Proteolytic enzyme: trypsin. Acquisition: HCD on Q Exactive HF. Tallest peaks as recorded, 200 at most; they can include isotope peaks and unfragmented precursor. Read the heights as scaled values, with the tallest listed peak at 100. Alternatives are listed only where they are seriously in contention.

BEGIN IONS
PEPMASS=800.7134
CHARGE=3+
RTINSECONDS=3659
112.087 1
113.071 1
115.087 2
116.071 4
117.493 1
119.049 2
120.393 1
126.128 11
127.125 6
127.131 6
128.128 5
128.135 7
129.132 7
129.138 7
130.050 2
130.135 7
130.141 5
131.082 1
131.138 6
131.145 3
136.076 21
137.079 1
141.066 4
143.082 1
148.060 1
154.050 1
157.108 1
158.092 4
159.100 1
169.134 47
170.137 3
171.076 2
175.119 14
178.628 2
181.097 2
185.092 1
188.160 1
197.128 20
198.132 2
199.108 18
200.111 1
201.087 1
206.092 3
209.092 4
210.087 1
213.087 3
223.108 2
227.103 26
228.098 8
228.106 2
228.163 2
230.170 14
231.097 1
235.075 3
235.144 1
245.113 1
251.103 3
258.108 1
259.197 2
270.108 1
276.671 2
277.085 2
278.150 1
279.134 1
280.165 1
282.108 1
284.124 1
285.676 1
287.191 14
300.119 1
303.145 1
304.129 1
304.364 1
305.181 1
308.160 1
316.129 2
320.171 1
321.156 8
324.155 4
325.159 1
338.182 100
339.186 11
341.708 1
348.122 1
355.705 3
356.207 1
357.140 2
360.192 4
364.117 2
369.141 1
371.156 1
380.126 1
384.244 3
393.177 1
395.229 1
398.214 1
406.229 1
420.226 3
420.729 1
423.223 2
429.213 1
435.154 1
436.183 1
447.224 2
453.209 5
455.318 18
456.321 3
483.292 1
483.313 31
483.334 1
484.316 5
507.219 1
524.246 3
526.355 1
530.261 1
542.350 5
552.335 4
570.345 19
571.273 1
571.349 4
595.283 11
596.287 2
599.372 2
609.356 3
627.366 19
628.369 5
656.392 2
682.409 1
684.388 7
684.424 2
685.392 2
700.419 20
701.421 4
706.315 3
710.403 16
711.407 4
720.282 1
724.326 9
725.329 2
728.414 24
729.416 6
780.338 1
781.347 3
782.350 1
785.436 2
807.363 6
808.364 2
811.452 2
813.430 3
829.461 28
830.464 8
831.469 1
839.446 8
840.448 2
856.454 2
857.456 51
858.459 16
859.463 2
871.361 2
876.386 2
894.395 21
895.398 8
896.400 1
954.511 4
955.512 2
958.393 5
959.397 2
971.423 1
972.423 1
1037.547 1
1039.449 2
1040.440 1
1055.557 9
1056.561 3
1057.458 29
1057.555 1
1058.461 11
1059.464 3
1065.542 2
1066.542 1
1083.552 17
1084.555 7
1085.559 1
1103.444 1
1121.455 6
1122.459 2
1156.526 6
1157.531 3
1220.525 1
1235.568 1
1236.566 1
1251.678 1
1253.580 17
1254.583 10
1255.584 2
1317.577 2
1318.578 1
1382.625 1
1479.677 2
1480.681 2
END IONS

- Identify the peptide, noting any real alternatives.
  (+229.16)-GPVSGTEPEPVYSM(+15.99)EAADYR
Match probability: 0.99
Lower-ranked matches: none

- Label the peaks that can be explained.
  R-17 immonium	112.087
int AA-28	115.087
tag reporter	126.128
tag reporter	127.125
tag reporter	127.131
tag reporter	128.128
tag reporter	128.135
tag reporter	129.132
tag reporter	129.138
tag reporter	130.135
tag reporter	130.141
tag reporter	131.138
tag reporter	131.145
Y immonium	136.076
Y immonium M+1	137.079
int AA	143.082
y1-18	157.108
y1-17	158.092
int PV-28	169.134
int PV-28 M+1	170.137
y1	175.119
int PV	197.128
int PV M+1	198.132
int EP-28	199.108
int EP-28 M+1	200.111
int EA	201.087
int EP-18	209.092
int TE-18	213.087
int YS-28	223.108
int EP	227.103
int EP M+1	228.106
intact tag	230.170
int TE	231.097
int SM(+15.99)	235.075
int YS	251.103
int AAD	258.108
a1	259.197
int M(+15.99)E	277.085
b1	287.191
y2-18	320.171
y2-17	321.156
int PEP	324.155
int PEP M+1	325.159
y2	338.182
y2 M+1	339.186
int M(+15.99)EA	348.122
int PVY	360.192
int SM(+15.99)E	364.117
b2	384.244
int PEPV	423.223
int SM(+15.99)EA	435.154
y7^2+	436.183
int PVYS	447.224
y3	453.209
a3	455.318
a3 M+1	456.321
b3	483.313
b3 M+1	484.316
y4-17	507.219
y4	524.246
a4	542.350
b4-18	552.335
b4	570.345
int PVSGTE	571.273
b4 M+1	571.349
y5	595.283
y5 M+1	596.287
a5	599.372
b5-18	609.356
b5	627.366
b5 M+1	628.369
a6	700.419
a6 M+1	701.421
y6-18	706.315
b6-18	710.403
b6-18 M+1	711.407
y6	724.326
y6 M+1	725.329
b6	728.414
b6 M+1	729.416
y7-64	807.363
y7-64 M+1	808.364
a7	829.461
a7 M+1	830.464
a7 M+2	831.469
b7-18	839.446
b7-18 M+1	840.448
b7	857.456
b7 M+1	858.459
b7 M+2	859.463
y7	871.361
y8-64	894.395
y8-64 M+1	895.398
y8-64 M+2	896.400
b8	954.511
b8 M+1	955.512
y8	958.393
y8 M+1	959.397
a9	1055.557
a9 M+1	1056.561
y9-64	1057.458
a9 M+2	1057.555
y9-64 M+1	1058.461
y9-64 M+2	1059.464
b9-18	1065.542
b9-18 M+1	1066.542
b9	1083.552
b9 M+1	1084.555
b9 M+2	1085.559
y9-18	1103.444
y9	1121.455
y9 M+1	1122.459
y10-64	1156.526
y10-64 M+1	1157.531
y10	1220.525
y11-64	1253.580
y11-64 M+1	1254.583
y11-64 M+2	1255.584
y11	1317.577
y11 M+1	1318.578
y12-64	1382.625
y13-64	1479.677
y13-64 M+1	1480.681

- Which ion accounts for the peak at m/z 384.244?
  The m/z 384.244 peak is b2, meaning the first 2 residues (GP), charge 1+.

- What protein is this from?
  Src substrate cortactin (CTTN, Q14247), residues 435 to 454.